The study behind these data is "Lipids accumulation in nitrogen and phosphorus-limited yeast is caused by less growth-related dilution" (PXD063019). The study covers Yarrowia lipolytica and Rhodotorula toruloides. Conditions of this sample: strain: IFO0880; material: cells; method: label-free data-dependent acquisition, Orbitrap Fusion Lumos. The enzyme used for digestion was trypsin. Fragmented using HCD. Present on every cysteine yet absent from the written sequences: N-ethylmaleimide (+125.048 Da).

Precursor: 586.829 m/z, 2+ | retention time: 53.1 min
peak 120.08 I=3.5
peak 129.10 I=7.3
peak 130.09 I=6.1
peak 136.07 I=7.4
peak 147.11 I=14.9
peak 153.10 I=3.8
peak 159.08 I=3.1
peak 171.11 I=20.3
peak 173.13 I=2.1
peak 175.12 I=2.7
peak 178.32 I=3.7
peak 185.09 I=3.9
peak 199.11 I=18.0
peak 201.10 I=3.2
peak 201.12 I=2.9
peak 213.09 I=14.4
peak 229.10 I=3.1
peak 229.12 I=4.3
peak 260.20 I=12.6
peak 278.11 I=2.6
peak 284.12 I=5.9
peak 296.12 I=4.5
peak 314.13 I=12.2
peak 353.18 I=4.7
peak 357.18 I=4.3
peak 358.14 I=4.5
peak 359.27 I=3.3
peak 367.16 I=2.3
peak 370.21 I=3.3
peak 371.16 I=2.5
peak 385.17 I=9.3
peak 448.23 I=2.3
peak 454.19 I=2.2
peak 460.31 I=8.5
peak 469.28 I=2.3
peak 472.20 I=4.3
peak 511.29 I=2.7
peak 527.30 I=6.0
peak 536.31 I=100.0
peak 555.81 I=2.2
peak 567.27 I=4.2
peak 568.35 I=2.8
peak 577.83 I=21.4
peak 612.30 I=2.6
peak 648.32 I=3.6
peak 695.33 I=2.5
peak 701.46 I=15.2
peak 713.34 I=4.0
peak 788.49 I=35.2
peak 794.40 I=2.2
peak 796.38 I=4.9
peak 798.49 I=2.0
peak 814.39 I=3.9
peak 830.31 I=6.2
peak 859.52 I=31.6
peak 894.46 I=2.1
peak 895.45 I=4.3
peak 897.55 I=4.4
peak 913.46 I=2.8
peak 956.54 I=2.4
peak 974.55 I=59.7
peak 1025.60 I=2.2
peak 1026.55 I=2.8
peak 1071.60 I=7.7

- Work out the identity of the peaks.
  y1 +K at 147.11 | y2 +L at 260.20 | y3 +V at 359.27 | y4 +T at 460.31 | y6 +LQ at 701.46 | y7 +S at 788.49 | y8 +A at 859.52 | y9 +D at 974.55 | y10 +P at 1071.60 | y10^2+ at 536.31 | b2 +TP at 199.11 | b3 +D at 314.13 | b4 +A at 385.17 | b5 +S at 472.20 | b7 +LQ at 713.34 | b8 +T at 814.39 | b9 +V at 913.46 | b10 +L at 1026.55 | y1-H2O at 129.10 | y1-NH3 at 130.09 | y9-H2O at 956.54 | y10-H2O^2+ at 527.30 | b3-H2O at 296.12 | b4-H2O at 367.16 | b5-H2O at 454.19 | b6-H2O at 567.27 | b7-H2O at 695.33 | b8-H2O at 796.38 | b9-H2O at 895.45 | a2 at 171.11 | a4 at 357.18 | prec-H2O^2+ at 577.83 | int(AS) at 159.08 | int(SL-CO) at 173.13 | int(PD-CO) at 185.09 | int(SL) at 201.12 | int(PD) at 213.09 | int(PDA) at 284.12 | int(PDAS) at 371.16 | int(PDASLQ) at 612.30

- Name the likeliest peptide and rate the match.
  TPDASLQTVLK 0.99

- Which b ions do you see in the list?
  b2, b3, b4, b5, b7, b8, b9 and b10.

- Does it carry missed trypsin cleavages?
  No site was missed.